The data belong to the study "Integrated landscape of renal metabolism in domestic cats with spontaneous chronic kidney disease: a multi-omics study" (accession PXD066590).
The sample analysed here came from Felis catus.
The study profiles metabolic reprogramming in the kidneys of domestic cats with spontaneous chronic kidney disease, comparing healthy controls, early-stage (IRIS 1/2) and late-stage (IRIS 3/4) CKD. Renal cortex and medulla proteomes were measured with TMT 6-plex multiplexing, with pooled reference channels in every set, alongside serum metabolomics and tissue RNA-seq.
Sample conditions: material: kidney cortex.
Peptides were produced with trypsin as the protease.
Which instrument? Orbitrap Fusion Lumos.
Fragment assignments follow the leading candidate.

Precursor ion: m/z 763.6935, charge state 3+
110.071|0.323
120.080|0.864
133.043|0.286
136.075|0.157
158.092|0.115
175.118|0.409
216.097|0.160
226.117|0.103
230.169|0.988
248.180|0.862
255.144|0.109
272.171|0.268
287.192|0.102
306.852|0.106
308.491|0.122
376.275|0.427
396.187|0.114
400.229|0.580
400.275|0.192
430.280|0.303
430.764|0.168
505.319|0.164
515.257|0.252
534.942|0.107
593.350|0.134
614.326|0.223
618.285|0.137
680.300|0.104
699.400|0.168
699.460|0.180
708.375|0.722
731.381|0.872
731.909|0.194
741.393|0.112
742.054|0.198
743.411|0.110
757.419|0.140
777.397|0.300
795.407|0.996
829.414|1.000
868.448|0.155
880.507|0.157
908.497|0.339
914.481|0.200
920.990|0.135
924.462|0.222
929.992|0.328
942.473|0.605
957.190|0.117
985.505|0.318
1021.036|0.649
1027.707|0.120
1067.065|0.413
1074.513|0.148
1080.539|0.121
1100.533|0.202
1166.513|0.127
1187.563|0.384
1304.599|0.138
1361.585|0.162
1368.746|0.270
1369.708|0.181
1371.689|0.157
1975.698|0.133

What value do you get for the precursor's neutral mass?
With 1.00728 as the proton mass, (m/z − 1.00728) × 3 = 2288.059 Da.

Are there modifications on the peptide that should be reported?
Yes. Modification list: a TMT 6/10/11-plex tag on the N-terminus, carbamidomethylation on C7 and deamidation on N9.

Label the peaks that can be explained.
120.080 [imm F] | 133.043 [imm C(cam)] | 136.075 [imm Y] | 158.092 [y(1)-NH3] | 175.118 [y(1)] | 216.097 [int. SQ] | 226.117 [int. QP] | 230.169 [intact tag] | 255.144 [y(2)-NH3] | 272.171 [y(2)] | 400.229 [y(3)] | 515.257 [y(4)] | 593.350 [b(3)] | 614.326 [y(5)] | 708.375 [b(4)] | 777.397 [b(5)-H2O] | 795.407 [b(5)] | 829.414 [y(7)] | 914.481 [a(6)] | 924.462 [b(6)-H2O] | 942.473 [b(6)] | 985.505 [y(9)] | 1100.533 [y(10)] | 1187.563 [y(11)] | 1361.585 [b(10)]

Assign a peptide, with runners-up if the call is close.
(tmt)-VTYDSFC(cam)SN(deam)GVSQVDQPR
Chance of being right: 99%

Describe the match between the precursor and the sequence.
Compared with the calculated m/z (763.6933), the error amounts to +0.2 ppm.